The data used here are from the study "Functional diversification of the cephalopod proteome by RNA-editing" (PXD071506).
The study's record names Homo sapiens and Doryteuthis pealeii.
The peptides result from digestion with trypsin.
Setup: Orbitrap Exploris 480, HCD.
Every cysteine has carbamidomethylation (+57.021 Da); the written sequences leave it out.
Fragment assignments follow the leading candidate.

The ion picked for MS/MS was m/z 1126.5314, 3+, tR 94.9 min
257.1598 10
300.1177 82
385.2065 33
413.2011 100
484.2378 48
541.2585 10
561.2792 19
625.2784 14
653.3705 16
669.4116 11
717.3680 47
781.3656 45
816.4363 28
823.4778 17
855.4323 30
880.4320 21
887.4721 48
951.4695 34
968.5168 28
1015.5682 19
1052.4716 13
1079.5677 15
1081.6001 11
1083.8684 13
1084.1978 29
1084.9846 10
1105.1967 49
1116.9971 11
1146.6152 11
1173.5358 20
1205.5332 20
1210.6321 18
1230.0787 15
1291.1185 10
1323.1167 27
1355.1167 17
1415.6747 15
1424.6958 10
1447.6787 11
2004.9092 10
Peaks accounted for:
625.2784  y5
781.3656  y7
880.4320  y8
951.4695  y9
1079.5677  y10
1205.5332  y21(2+)
1355.1167  y23(2+)
1447.6787  y25(2+)
300.1177  b3
413.2011  b4
484.2378  b5
541.2585  b6
855.4323  b8
968.5168  b9
1081.6001  b10
1210.6321  b11
2004.9092  b18
561.2792  y5-CH4SO
717.3680  y7-CH4SO
816.4363  y8-CH4SO
887.4721  y9-CH4SO
1015.5682  y10-CH4SO
1424.6958  y13-CH4SO
1173.5358  y21-CH4SO(2+)
1323.1167  y23-CH4SO(2+)
1415.6747  y25-CH4SO(2+)
385.2065  a4
1105.1967  prec-CH4SO(3+)
257.1598  int(AGK)
Top candidate: (+42.01)-AADLAGKWILESSENFDDYMKAVGVGM(+15.99)VM(+15.99)R
Match confidence: almost certain, 99%
Formula: C147H229N37O48S3
Calculated monoisotopic mass: 3376.5778 Da
Intensity explained: 84%
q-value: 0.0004
Order taken from the database: A1-D3, S12-D18, Y19-M20, G24-V25, G26-R30